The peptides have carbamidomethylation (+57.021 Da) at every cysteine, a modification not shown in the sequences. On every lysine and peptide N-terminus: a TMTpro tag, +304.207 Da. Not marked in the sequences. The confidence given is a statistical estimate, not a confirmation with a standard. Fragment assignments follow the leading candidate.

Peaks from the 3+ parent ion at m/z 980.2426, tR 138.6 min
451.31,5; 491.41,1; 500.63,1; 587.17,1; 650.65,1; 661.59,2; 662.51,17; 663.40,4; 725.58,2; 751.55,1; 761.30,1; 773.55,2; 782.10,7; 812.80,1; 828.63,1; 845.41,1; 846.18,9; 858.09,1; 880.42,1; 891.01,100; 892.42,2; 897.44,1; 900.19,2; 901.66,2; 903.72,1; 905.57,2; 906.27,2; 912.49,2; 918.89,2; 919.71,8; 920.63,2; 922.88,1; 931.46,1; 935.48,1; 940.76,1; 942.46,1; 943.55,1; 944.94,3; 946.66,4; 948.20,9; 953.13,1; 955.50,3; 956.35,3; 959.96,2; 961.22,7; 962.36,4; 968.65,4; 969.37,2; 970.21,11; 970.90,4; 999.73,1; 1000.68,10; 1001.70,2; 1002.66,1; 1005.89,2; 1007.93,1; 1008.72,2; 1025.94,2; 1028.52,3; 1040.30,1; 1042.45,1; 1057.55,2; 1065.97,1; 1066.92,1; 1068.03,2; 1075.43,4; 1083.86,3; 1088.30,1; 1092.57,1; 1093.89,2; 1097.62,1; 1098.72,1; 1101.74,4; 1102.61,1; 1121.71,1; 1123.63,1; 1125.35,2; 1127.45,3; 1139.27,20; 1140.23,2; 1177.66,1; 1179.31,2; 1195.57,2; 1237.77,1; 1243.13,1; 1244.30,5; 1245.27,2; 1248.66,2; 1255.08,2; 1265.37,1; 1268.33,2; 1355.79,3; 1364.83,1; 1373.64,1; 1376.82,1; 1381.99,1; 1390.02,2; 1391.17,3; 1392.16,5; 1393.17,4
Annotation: y1+ = 451.31 | y3+ = 662.51 | y3+ isotope = 663.40 | b8++ = 782.10 | b9++ = 846.18 | b10++ = 919.71 | b11++ = 970.21 | y6+ = 1000.68 | y6+ isotope = 1001.70 | b13++ = 1075.43 | y7+ = 1101.74 | y7+ isotope = 1102.61 | b14++ = 1139.27 | y16++ = 1244.30
Proposed peptide: FPKPELEIQFTPLQPNK
Reliability: confident
Mods: only the fixed ones
Chemical formula: C120[13C]21H223N25[15N]6O35
Precursor mass error: -3.1 ppm
Bond coverage: 8 of 16
Organism: Homo sapiens
Residues the ladder does not order: P2-I8, P12-L13, P15-N16

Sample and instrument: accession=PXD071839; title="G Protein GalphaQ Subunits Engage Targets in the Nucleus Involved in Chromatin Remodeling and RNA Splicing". Derived from Homo sapiens. Experimental condition: strain: HEK293A; material: cells; extract: streptavidin pulldown of biotinylated proteins; multiplexed conditions: Galphaq(Q209L)-TurboID, Galphaq(wild type)-TurboID, TurboID-CaaX control. Proteolysis was carried out with trypsin. Mass spectrometer: Orbitrap Fusion. Fragmentation method: CID. The fragment scans are low resolution (about ±0.5 m/z).